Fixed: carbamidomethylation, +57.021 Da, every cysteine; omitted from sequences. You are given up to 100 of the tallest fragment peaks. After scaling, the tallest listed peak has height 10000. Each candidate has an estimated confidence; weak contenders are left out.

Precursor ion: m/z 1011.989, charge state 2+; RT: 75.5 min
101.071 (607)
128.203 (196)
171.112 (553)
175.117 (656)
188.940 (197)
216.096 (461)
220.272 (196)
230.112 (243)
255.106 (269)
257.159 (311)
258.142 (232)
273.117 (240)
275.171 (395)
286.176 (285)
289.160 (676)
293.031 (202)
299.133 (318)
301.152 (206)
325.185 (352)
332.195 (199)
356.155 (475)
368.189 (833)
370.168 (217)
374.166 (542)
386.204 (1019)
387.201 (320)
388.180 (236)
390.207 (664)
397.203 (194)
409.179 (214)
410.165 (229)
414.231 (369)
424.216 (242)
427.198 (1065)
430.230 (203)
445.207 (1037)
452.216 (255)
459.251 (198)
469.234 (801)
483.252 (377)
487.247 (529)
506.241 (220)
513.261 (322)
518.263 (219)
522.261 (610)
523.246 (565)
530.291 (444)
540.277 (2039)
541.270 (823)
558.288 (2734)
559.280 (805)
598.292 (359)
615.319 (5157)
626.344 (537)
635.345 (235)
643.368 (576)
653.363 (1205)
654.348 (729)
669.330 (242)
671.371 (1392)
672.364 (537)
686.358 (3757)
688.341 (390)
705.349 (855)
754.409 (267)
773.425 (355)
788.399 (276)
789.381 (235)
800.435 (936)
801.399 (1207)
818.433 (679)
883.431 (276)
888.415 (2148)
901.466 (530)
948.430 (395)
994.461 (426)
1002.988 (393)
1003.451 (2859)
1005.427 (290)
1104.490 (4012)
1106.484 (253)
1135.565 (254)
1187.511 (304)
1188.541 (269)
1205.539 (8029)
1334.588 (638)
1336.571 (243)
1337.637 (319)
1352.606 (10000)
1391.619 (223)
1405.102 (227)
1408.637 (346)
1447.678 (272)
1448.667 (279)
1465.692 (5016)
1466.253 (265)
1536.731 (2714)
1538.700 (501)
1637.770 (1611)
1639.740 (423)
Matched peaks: 175.12 y1 +R, 289.16 y2 +N, 390.21 y3 +T, 518.26 y4 +Q, 615.32 y5 +P, 686.36 y6 +A, 801.40 y7 +D, 888.42 y8 +S, 1003.45 y9 +D, 1104.49 y10 +T, 1205.54 y11 +T, 1352.61 y12 +F, 1465.69 y13 +L, 1536.73 y14 +A, 1637.77 y15 +T, 883.43 y16 2+ +Q, 171.11 b2 +IG, 258.14 b3 +S, 386.20 b4 +Q, 487.25 b5 +T, 558.29 b6 +A, 671.37 b7 +L, 818.43 b8 +F, 1135.57 b11 +TTD, 1337.64 b13 +SD, 1408.64 b14 +A, 598.29 y5-NH3, 669.33 y6-NH3, 1187.51 y11-H2O, 1334.59 y12-H2O, 1447.68 y13-H2O, 1448.67 y13-NH3, 368.19 b4-H2O, 469.23 b5-H2O, 540.28 b6-H2O, 541.27 b6-NH3, 653.36 b7-H2O, 654.35 b7-NH3, 800.44 b8-H2O, 901.47 b9-H2O, 1391.62 b14-NH3, 530.29 a6, 1002.99 prec-H2O 2+, 216.10 SQ internal, 230.11 QT internal, 255.11 GSQ-H2O internal, 273.12 GSQ internal, 286.18 TAL internal, 301.15 QTA internal, 332.20 ALF internal, 374.17 GSQT internal, 388.18 SQTA internal, 414.23 QTAL internal, 101.07 Imm-Q
Proposed peptide: IGSQTALFTTDSDAPQTNR, probability 99%
PTMs: none
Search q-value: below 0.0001
Order not shown by the fragments: I1-G2

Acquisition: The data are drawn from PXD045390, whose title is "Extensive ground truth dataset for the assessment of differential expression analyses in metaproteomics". Protein digestion was performed with trypsin. Fragmentation: HCD; instrument: Orbitrap Exploris 480.